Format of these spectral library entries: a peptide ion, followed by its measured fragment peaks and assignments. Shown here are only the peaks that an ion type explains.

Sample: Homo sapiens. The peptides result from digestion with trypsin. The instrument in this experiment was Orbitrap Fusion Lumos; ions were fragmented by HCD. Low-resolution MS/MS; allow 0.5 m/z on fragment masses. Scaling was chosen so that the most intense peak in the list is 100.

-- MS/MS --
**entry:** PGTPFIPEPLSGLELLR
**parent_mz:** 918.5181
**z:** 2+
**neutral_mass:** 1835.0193
|Peak|M/Z|RelativeIntensity|ion|
|---|---|---|---|
|1|155.06|2|b2|
|2|175.08|2|y1|
|3|256.13|8|b3|
|4|472.27|3|a5|
|5|482.21|6|b5-H2O|
|6|499.34|3|y9²⁺|
|7|500.18|9|b5|
|8|585.34|9|a6|
|9|595.33|12|b6-H2O|
|10|612.45|3|y11²⁺|
|11|613.40|10|b6|
|12|614.42|3|b6 isotope|
|13|668.99|4|y12²⁺|
|14|700.50|3|y6|
|15|841.44|3|y15²⁺|
|16|900.54|3|y8|
|17|908.54|3|a9|
|18|909.58|5|precursor-H2O²⁺|
|19|997.57|15|y9|
|20|998.53|5|y9 isotope|
|21|1126.66|3|y10|
|22|1193.72|3|b12|
|23|1223.68|100|y11|
|24|1224.70|45|y11 isotope|
|25|1336.76|4|y12|
|26|1337.82|4|y12 isotope|
|27|1580.90|5|y14|
|28|1581.82|4|y14 isotope|
Match confidence: almost certain, 99%

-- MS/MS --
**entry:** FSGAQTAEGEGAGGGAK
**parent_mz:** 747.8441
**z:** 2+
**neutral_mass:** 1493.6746
|Peak|M/Z|RelativeIntensity|ion|
|---|---|---|---|
|1|129.14|19|y1-H2O|
|2|147.07|11|y1|
|3|207.14|17|a2|
|4|257.09|13|y3-H2O|
|5|274.10|27|b3-H2O|
|6|275.17|13|y3|
|7|292.09|23|b3|
|8|332.17|14|y4|
|9|335.22|19|a4|
|10|363.14|21|b4|
|11|389.24|29|y5|
|12|443.26|11|y6-NH3 or y11-H2O²⁺|
|13|460.24|12|y6|
|14|473.29|12|b5-H2O|
|15|491.23|12|b5|
|16|517.26|34|y7|
|17|646.32|14|y8 or b7-NH3|
|18|703.37|69|y9|
|19|704.34|16|y9 isotope|
|20|739.04|18|precursor-H2O²⁺|
|21|832.35|64|y10|
|22|833.32|20|y10 isotope|
|23|903.43|77|y11|
|24|904.43|22|y11 isotope|
|25|1004.48|100|y12|
|26|1005.48|32|y12 isotope|
|27|1115.51|26|y13-NH3|
|28|1132.52|34|y13|
|29|1133.57|12|y13 isotope|
|30|1260.59|16|y15|
Match confidence: almost certain, 99%